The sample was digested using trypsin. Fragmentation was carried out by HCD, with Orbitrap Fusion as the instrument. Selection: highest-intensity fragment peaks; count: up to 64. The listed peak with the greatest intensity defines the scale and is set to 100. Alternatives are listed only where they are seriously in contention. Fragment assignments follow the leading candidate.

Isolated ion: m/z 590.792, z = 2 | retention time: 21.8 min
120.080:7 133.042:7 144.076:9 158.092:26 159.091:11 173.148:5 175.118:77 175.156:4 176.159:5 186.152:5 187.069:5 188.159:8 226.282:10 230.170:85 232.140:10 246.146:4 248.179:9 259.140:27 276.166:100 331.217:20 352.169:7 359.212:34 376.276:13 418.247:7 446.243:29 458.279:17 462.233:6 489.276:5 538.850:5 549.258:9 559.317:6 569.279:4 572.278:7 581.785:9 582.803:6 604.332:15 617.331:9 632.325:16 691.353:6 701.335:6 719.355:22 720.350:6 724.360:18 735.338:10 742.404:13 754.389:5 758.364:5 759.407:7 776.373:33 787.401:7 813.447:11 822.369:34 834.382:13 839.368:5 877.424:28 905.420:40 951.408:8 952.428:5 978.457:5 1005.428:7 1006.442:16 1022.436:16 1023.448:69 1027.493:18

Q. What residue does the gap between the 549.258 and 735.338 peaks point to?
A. A difference of 186.080 is observed; it matches tryptophan (W), residue mass 186.079.

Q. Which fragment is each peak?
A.
175.118	y(1)
276.166	y(2)
462.233	y(4)
549.258	y(5)
735.338	y(6)
822.369	y(7)
359.212	b(1)
446.243	b(2)
632.325	b(3)
719.355	b(4)
776.373	b(5)
905.420	b(6)
158.092	y(1)-NH3
259.140	y(2)-NH3
701.335	b(4)-H2O
758.364	b(5)-H2O
331.217	a(1)
418.247	a(2)
604.332	a(3)
877.424	a(6)
581.785	prec-H2O++
187.069	int GE
159.091	immonium W
230.170	whole tag

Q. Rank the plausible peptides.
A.
1) [TMT6plex]-ESWSGETR (prob. 99%)